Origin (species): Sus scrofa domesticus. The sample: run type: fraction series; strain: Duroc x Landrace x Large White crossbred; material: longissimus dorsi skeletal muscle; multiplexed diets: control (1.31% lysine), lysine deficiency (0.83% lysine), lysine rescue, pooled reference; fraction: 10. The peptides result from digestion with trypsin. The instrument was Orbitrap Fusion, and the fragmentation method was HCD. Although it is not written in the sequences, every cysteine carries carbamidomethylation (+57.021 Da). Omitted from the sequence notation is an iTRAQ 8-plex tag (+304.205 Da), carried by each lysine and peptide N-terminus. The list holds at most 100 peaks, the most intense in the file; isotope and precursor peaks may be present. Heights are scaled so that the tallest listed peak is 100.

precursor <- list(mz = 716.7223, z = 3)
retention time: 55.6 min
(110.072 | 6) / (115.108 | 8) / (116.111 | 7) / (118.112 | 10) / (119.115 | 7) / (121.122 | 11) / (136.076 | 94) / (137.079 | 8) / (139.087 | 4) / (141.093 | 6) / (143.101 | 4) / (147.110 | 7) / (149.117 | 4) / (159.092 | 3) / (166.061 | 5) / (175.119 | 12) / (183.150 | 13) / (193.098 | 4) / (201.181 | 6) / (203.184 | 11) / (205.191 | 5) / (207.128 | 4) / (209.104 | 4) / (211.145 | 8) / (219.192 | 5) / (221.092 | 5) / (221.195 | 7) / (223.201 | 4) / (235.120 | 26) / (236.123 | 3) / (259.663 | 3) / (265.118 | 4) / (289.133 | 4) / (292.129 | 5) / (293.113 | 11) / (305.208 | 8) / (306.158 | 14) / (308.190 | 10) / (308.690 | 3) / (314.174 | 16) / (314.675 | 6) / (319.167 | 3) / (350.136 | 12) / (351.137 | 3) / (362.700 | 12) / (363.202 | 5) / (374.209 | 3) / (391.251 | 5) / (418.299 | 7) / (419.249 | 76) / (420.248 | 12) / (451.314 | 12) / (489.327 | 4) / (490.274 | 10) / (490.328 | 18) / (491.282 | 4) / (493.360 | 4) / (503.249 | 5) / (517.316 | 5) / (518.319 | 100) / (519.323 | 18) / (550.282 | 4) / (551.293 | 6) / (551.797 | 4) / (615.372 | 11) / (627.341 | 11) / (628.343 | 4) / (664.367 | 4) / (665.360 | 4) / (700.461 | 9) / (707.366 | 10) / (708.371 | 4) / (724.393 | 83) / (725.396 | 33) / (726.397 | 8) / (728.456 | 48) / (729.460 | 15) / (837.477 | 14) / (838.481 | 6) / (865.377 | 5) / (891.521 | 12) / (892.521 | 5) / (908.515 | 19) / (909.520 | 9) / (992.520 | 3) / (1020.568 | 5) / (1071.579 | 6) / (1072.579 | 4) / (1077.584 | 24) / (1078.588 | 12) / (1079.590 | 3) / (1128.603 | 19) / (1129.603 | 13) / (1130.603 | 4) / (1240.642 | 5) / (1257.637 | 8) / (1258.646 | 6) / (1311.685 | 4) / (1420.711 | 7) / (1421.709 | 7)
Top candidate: NVPIYEGYALPHAIMR
Probability: 0.99
Modified residues: only the fixed ones
Elemental formula: C92[13C]7H154N25[15N]O25S
Share of listed intensity explained: 86%
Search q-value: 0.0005
Observed mass: 2147.145 Da
Residues the ladder does not order: A13-I14
Marked peaks: 175.119 [y1], 306.158 [y2], 490.274 [y4], 627.341 [y5], 314.174 [y5^2], 724.393 [y6], 362.700 [y6^2], 837.477 [y7], 908.515 [y8], 1071.579 [y9], 1128.603 [y10], 1257.637 [y11], 1420.711 [y12], 419.249 [b1], 518.319 [b2], 615.372 [b3], 728.456 [b4], 891.521 [b5], 1020.568 [b6], 1077.584 [b7], 1240.642 [b8], 1311.685 [b9], 289.133 [y2-NH3], 707.366 [y6-NH3], 490.328 [a2], 700.461 [a4], 183.150 [internal PI-CO], 193.098 [internal GY-CO], 209.104 [internal HA], 211.145 [internal PI], 221.092 [internal GY], 235.120 [internal PH], 265.118 [internal YE-CO], 292.129 [internal GYA], 293.113 [internal YE], 350.136 [internal YEG], 374.209 [internal PIY], 503.249 [internal PIYE], 550.282 [internal PHAIM], 110.072 [H immonium], 136.076 [Y immonium], 115.108 [tag reporter], 116.111 [tag reporter], 118.112 [tag reporter], 119.115 [tag reporter], 121.122 [tag reporter], 137.079 [Y immonium iso1], 236.123 [internal PH iso1], 314.675 [y5^2 iso1], 351.137 [internal YEG iso1], 363.202 [y6^2 iso1], 420.248 [b1 iso1], 491.282 [y4 iso1], 519.323 [b2 iso1], 628.343 [y5 iso1], 708.371 [y6-NH3 iso1], 725.396 [y6 iso1], 726.397 [y6 iso2], 729.460 [b4 iso1], 838.481 [y7 iso1], 892.521 [b5 iso1], 909.520 [y8 iso1], 1072.579 [y9 iso1], 1078.588 [b7 iso1], 1079.590 [b7 iso2], 1129.603 [y10 iso1], 1130.603 [y10 iso2], 1258.646 [y11 iso1], 1421.709 [y12 iso1]